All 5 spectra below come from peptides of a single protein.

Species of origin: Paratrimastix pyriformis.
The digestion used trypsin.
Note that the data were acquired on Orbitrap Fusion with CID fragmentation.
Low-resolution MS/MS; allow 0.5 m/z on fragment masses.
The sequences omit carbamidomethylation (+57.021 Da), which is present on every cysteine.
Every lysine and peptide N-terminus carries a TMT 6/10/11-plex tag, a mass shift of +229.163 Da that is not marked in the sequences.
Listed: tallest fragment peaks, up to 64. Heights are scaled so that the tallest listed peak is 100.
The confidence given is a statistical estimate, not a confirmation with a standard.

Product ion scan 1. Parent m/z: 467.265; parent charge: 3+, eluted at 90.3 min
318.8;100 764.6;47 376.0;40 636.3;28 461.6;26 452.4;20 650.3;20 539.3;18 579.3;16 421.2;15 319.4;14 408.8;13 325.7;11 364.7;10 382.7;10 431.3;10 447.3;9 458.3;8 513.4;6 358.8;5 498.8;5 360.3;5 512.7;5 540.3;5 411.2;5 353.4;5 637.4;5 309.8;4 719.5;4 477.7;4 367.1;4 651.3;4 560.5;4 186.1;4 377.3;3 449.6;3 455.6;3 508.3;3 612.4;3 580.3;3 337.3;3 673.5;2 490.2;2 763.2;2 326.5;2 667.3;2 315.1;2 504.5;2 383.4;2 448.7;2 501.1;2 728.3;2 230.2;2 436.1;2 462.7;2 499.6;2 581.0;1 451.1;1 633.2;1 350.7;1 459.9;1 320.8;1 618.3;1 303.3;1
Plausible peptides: {"MFAANPYK": "secure"}
Peak annotations: 318.8: y_3^2 | 376.0: y_4^2 | 636.3: y_3 | 461.6: precursor-H2O^3 | 650.3: b_4 | 539.3: y_2 | 579.3: b_3 | 325.7: b_4^2 | 382.7: b_5^2 | 431.3: b_6^2 | 540.3: y_2+i | 411.2: y_5^2 | 637.4: y_3+i | 651.3: b_4+i | 508.3: b_2 | 580.3: b_3+i | 490.2: b_2-H2O

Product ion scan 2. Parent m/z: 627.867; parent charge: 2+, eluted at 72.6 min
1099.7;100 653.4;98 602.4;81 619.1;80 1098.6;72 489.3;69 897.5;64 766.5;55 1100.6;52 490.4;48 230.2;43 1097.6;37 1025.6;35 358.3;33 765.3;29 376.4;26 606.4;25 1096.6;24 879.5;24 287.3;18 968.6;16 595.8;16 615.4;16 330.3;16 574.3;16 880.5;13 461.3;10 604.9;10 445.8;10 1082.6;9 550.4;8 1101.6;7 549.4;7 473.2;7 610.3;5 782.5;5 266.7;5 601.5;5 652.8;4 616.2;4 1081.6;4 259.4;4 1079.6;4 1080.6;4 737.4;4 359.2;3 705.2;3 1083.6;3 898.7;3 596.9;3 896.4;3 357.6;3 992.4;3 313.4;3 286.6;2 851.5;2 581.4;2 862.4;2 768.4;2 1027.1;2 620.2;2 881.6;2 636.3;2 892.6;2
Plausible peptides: {"GAMIYNK": "secure"}
Peak annotations: 653.4: y_3 | 602.4: b_4 | 619.1: precursor-H2O^2 | 489.3: b_3 | 897.5: y_5 | 766.5: y_4 | 490.4: y_2 | 358.3: b_2 | 765.3: b_5 | 376.4: y_1 | 879.5: b_6 | 287.3: b_1 | 968.6: y_6 | 330.3: a_2 | 461.3: a_3 | 259.4: a_1 | 737.4: a_5 | 851.5: a_6 | 862.4: b_6-NH3 | 636.3: y_3-NH3

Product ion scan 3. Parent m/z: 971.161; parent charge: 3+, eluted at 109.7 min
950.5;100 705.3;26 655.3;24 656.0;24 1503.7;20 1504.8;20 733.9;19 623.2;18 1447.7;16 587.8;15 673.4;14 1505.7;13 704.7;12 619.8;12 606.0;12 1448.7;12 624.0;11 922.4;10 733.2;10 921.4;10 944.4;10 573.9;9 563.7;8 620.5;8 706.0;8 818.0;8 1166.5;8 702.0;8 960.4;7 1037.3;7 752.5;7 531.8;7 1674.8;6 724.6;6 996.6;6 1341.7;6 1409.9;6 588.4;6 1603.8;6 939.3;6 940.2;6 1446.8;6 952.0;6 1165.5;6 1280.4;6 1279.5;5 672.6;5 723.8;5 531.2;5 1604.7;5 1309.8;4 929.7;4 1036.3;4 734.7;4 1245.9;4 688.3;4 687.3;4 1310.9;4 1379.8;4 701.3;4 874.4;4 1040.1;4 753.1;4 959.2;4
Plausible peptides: {"KYNM(+15.99)NLAVGPALEDSFYYEGR": "secure"}
Peak annotations: 950.5: y_17^2 | 705.3: b_8^2 | 655.3: b_7^2 | 1503.7: y_13 | 1504.8: y_13+i | 733.9: b_9^2 | 619.8: b_6^2 | 921.4: y_7 | 563.7: b_5^2 | 752.5: y_13^2 | 1446.8: y_12 | 1165.5: y_9 | 723.8: y_12^2 | 1309.8: b_7 | 929.7: b_13-H2O^2 | 1036.3: y_8 | 687.3: y_5 | 1310.9: b_7+i

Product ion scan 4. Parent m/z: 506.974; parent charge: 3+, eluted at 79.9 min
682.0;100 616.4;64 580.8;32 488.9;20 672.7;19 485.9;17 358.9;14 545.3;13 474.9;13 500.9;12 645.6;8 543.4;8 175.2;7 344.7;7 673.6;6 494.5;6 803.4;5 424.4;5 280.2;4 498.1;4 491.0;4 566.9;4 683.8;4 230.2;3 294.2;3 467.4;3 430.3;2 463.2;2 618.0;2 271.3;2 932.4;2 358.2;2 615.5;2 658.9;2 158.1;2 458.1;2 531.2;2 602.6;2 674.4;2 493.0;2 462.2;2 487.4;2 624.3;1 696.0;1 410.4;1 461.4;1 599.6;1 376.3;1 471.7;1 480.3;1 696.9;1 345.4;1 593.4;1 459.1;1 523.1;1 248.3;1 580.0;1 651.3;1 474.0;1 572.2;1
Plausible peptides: {"KEMELAALR": "secure"}
Peak annotations: 616.4: b_7^2 | 580.8: b_6^2 | 488.9: b_4^2 | 672.7: b_8^2 or y_6 | 358.9: b_2^2 | 545.3: b_5^2 | 500.9: precursor-H2O^3 | 543.4: y_5 | 175.2: y_1 | 803.4: y_7 | 424.4: b_3^2 | 294.2: b_1^2 | 430.3: y_4 | 271.3: y_2-NH3

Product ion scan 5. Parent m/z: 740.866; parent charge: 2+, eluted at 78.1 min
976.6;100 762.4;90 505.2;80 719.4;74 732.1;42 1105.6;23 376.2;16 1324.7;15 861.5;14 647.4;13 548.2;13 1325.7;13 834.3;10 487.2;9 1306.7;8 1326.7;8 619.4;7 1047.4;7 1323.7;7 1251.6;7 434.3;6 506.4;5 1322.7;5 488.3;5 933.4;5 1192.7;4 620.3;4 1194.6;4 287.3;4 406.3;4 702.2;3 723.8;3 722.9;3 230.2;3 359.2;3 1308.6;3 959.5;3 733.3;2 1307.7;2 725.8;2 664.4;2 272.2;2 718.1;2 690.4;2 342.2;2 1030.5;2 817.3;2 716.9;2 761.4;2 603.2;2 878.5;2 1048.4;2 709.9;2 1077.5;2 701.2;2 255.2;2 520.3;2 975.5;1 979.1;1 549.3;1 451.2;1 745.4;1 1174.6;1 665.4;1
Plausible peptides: {"GFNVDVDESNR": "secure"}
Peak annotations: 976.6: b_7 | 762.4: b_5 | 505.2: y_4 | 719.4: y_6 | 732.1: precursor-H2O^2 | 1105.6: b_8 | 376.2: y_3 | 861.5: b_6 | 647.4: b_4 | 548.2: b_3 | 834.3: y_7 | 487.2: y_4-H2O | 1306.7: b_10 | 619.4: a_4 | 1047.4: y_9 | 434.3: b_2 | 506.4: y_4+i | 933.4: y_8 | 1192.7: b_9 | 1194.6: y_10 | 287.3: b_1 | 406.3: a_2 | 359.2: y_3-NH3 | 959.5: b_7-NH3 | 1307.7: b_10+i | 272.2: y_2-NH3 | 1030.5: y_9-NH3 | 817.3: y_7-NH3 | 1048.4: y_9+i | 549.3: b_3+i | 745.4: b_5-NH3 | 1174.6: b_9-H2O

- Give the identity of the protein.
  threonine--tRNA ligase (PAPYR_30, A0ABQ8UUP6).

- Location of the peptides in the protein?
  KYNMNLAVGPALEDSFYYEGR (93-113), MFAANPYK (155-162), KEMELAALR (240-248), GAMIYNK (276-282), GFNVDVDESNR (644-654).

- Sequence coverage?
  56 of 717 residues; coverage 8%.